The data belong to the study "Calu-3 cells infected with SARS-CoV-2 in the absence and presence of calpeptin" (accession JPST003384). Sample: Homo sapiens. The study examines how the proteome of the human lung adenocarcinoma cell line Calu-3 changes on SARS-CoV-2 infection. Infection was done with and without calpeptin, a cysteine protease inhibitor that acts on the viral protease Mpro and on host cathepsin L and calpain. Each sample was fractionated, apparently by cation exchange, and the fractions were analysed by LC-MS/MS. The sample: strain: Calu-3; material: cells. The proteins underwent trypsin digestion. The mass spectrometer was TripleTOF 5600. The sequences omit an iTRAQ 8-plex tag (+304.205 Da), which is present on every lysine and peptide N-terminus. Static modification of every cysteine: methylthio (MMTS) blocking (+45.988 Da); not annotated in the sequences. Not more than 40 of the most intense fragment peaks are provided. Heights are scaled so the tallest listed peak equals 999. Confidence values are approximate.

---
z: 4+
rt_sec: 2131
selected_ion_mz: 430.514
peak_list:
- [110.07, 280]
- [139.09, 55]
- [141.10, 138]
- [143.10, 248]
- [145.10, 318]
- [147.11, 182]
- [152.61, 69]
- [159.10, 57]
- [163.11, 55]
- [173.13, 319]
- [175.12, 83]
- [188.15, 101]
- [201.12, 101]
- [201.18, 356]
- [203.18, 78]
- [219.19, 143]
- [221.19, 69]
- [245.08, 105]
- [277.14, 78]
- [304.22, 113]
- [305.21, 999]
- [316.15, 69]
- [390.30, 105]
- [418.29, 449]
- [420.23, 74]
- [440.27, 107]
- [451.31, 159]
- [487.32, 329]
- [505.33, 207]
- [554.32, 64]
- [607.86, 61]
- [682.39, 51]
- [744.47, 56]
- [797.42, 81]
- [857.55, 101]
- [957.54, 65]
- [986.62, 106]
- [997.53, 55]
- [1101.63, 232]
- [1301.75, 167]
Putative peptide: LSLDELHRK - 0.99
Matched intensity: 51% | Cleavages seen: 7 of 8 | Precursor neutral mass: 1718.027 Da
Annotated peaks: 305.21 [intact tag]; 418.29 [b1]; 487.32 [b2-H2O]; 110.07 [imm(H)]; 1101.63 [y6]; 505.33 [b2]; 1301.75 [y8]; 451.31 [y1]; 986.62 [y5]; 390.30 [a1]; 857.55 [y4]; 957.54 [b6-H2O]; 607.86 [y7^2]; 744.47 [y3]